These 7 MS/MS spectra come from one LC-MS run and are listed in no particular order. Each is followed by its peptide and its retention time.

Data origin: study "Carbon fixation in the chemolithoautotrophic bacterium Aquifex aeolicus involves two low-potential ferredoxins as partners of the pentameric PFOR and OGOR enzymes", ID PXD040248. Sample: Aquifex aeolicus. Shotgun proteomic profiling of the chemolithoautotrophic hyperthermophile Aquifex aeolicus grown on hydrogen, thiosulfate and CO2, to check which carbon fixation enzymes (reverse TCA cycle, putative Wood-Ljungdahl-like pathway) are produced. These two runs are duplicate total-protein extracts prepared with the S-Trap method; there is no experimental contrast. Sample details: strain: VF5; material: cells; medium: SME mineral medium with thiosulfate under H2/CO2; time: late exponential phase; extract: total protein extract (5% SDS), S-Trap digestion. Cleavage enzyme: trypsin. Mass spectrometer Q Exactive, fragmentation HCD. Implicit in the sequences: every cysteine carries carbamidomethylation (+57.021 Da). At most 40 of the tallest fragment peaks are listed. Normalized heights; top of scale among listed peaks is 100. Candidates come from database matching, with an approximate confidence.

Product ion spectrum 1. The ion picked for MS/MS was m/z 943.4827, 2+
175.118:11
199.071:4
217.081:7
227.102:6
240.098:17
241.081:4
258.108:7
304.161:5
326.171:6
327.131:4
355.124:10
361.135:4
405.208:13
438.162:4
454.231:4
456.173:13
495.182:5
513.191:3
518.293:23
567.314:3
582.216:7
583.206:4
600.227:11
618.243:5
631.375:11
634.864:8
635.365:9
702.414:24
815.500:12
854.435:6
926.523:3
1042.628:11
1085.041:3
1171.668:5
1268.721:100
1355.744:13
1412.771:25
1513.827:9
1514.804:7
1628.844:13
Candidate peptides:
* EQDTGSPEVQIAILTER: 99%
Peaks accounted for: y1+ = 175.118 | internal DT-H2O = 199.071 | internal DT = 217.081 | internal PE = 227.102 | b2-H2O+ = 240.098 | b2-NH3+ = 241.081 | b2+ = 258.108 | y2+ = 304.161 | internal PEV = 326.171 | b3-H2O+ = 355.124 | internal DTGS = 361.135 | y3+ = 405.208 | internal PEVQ = 454.231 | b4-H2O+ = 456.173 | b5-H2O+ = 513.191 | y4+ = 518.293 | internal PEVQI = 567.314 | b6-H2O+ = 600.227 | b6+ = 618.243 | y5+ = 631.375 | y11++ = 634.864 | y11++ 13C = 635.365 | y6+ = 702.414 | y7+ = 815.500 | y8-NH3+ = 926.523 | y9+ = 1042.628 | y10+ = 1171.668 | y11+ = 1268.721 | y12+ = 1355.744 | y13+ = 1412.771 | y14+ = 1513.827 | y15+ = 1628.844
Recorded at 126.4 min

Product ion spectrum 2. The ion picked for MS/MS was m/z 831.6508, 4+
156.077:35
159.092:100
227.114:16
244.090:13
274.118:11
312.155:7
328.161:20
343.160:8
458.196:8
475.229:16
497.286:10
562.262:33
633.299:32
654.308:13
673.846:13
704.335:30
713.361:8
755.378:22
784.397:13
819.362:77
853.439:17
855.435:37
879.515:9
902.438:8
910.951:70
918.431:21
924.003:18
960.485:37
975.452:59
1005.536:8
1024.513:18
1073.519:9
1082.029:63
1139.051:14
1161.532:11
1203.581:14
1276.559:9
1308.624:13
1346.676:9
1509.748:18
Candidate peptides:
* VIFHTDAAPSLGHYPVDVQDWGVDAASFTAH: 99%
Peaks accounted for: y1+ = 156.077 | Imm-W = 159.092 | y2+ = 227.114 | internal PVD = 312.155 | y3+ = 328.161 | internal DVQ = 343.160 | y4+ = 475.229 | b4+ = 497.286 | y5+ = 562.262 | y6+ = 633.299 | internal PVDVQD = 654.308 | b13++ = 673.846 | y7+ = 704.335 | b6+ = 713.361 | b14++ = 755.378 | b7+ = 784.397 | y8+ = 819.362 | b16++ = 853.439 | b8+ = 855.435 | b17++ = 910.951 | y9+ = 918.431 | b18++ = 960.485 | y10+ = 975.452 | b19++ = 1024.513 | b20-NH3++ = 1073.519 | b20++ = 1082.029 | y11+ = 1161.532 | b22++ = 1203.581 | y12+ = 1276.559 | b13+ = 1346.676 | b14+ = 1509.748
Recorded at 135.4 min

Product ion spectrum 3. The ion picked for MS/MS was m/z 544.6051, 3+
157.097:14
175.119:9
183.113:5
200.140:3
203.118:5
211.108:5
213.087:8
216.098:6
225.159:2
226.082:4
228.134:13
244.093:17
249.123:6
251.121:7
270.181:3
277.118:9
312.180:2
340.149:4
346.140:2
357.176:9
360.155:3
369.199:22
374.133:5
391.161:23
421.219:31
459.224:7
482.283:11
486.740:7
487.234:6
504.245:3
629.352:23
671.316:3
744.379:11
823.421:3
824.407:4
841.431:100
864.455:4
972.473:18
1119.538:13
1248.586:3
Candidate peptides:
* GVLNEFMPDFLGHR: 99%
Peaks accounted for: b2+ = 157.097 | y1+ = 175.119 | internal LN-CO = 200.140 | internal PD = 213.087 | internal NE-CO = 216.098 | internal NE-H2O = 226.082 | internal LN = 228.134 | internal NE = 244.093 | internal EF-CO = 249.123 | b3+ = 270.181 | internal EF = 277.118 | y2+ = 312.180 | internal LNE = 357.176 | internal PDF = 360.155 | y3+ = 369.199 | internal NEF = 391.161 | y7++ = 421.219 | y4+ = 482.283 | y8++ = 486.740 | internal LNEF = 504.245 | y5+ = 629.352 | y6+ = 744.379 | y7-H2O+ = 823.421 | y7-NH3+ = 824.407 | y7+ = 841.431 | y8+ = 972.473 | y9+ = 1119.538 | y10+ = 1248.586
Recorded at 135.3 min

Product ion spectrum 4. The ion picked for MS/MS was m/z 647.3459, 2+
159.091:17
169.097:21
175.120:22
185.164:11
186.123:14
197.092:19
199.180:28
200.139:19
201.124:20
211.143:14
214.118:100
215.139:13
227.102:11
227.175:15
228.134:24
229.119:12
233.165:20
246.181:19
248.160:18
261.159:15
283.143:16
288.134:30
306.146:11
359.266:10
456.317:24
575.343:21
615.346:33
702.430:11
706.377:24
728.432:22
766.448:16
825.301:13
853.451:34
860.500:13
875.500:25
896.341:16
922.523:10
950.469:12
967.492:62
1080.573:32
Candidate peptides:
* VNINFMSEIVK: 99%
Peaks accounted for: a2+ = 186.123 | b2-NH3+ = 197.092 | b2+ = 214.118 | y2+ = 246.181 | y3+ = 359.266 | y5+ = 575.343 | y6+ = 706.377 | y7+ = 853.451 | y8-NH3+ = 950.469 | y8+ = 967.492 | y9+ = 1080.573
Recorded at 129.9 min

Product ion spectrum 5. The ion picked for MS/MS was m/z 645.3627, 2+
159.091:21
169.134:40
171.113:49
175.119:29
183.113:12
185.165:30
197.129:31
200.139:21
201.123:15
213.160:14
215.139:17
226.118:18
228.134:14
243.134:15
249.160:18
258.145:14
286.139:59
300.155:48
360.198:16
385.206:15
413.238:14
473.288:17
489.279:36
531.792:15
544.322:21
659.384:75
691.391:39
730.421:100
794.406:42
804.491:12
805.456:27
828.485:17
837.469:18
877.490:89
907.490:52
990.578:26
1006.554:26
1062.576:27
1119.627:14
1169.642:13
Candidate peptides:
* GIELFAGLGSAVR: 99%
Peaks accounted for: b2+ = 171.113 | y1+ = 175.119 | internal IE-CO = 215.139 | internal GLG = 228.134 | internal IE = 243.134 | internal LGS = 258.145 | b3+ = 300.155 | b4+ = 413.238 | y5+ = 489.279 | y7+ = 659.384 | y8+ = 730.421 | y9+ = 877.490 | y10+ = 990.578
Recorded at 132.3 min

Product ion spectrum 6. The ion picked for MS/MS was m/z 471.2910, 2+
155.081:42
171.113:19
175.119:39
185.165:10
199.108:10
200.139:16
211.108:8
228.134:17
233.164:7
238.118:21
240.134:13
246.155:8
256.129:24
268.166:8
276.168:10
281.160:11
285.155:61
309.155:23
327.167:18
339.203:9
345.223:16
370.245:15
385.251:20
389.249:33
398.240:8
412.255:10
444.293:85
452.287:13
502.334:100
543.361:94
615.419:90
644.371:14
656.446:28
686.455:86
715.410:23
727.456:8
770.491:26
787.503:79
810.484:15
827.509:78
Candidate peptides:
* GPTAIILTR: 99%
Peaks accounted for: b2+ = 155.081 | internal PT-CO = 171.113 | y1+ = 175.119 | internal PT = 199.108 | a3+ = 228.134 | b3-H2O+ = 238.118 | b3+ = 256.129 | y2+ = 276.168 | b4-H2O+ = 309.155 | b4+ = 327.167 | y7-H2O++ = 385.251 | y3+ = 389.249 | y4+ = 502.334 | y5+ = 615.419 | y6+ = 686.455 | y7+ = 787.503
Recorded at 76.9 min

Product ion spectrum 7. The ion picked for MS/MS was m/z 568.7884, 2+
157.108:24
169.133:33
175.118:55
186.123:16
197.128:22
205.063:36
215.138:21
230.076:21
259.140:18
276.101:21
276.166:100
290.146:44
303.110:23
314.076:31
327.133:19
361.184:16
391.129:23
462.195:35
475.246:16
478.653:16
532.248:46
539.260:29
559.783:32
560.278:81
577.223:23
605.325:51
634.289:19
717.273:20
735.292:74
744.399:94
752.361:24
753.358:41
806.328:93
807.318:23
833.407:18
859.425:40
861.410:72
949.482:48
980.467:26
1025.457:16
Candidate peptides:
* RPYDISETR: 98%
Peaks accounted for: y1-H2O+ = 157.108 | y1+ = 175.118 | y2-NH3+ = 259.140 | y2+ = 276.166 | b4+ = 532.248 | p-H2O++ = 559.783 | p-NH3++ = 560.278 | y5+ = 605.325 | b7+ = 861.410 | y8+ = 980.467
Recorded at 37.7 min